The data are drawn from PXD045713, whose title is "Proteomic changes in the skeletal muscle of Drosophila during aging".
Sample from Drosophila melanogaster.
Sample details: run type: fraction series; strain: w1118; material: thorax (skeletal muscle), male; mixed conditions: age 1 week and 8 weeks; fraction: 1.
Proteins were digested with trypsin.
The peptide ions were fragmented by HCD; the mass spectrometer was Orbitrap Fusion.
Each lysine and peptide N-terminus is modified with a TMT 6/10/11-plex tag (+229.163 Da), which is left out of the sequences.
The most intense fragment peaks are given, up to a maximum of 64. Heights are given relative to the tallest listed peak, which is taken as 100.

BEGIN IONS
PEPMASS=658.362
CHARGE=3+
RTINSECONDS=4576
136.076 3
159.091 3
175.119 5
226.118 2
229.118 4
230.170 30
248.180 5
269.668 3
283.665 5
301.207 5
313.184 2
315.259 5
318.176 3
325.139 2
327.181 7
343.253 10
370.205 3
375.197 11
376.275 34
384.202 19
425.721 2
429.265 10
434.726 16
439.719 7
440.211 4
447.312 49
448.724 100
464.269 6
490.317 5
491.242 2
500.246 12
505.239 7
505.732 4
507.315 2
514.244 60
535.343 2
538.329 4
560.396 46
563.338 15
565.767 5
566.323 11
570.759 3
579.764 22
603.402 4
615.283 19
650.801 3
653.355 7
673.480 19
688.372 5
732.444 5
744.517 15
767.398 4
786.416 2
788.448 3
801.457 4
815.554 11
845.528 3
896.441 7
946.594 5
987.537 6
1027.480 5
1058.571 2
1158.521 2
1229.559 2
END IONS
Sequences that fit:
  AQHSNEMMAAILAK - secure, 99%
Mods: only the fixed ones
Elemental formula: C79[13C]8H147N21[15N]2O24S2
Theoretical neutral mass: 1972.0640 Da
Backbone bonds with an ion: 13 of 13
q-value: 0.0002
Stretches of unproven order: none
Interpreted peaks: intact tag at 230.17 | b3^2 at 283.67 | b1 at 301.21 | b4-H2O^2 at 318.18 | b4^2 at 327.18 | b5-H2O^2 at 375.20 | y1 at 376.28 | b5^2 at 384.20 | b2 at 429.27 | b6-H2O^2 at 439.72 | b6-NH3^2 at 440.21 | y2 at 447.31 | b6^2 at 448.72 | b7-H2O^2 at 505.24 | b7-NH3^2 at 505.73 | b7^2 at 514.24 | a3 at 538.33 | y3 at 560.40 | b3 at 566.32 | b8-H2O^2 at 570.76 | b8^2 at 579.76 | b9^2 at 615.28 | b10^2 at 650.80 | b4 at 653.36 | y4 at 673.48 | y5 at 744.52 | b5 at 767.40 | y6 at 815.55 | b6 at 896.44 | y7 at 946.59 | b7 at 1027.48 | b8 at 1158.52 | b9 at 1229.56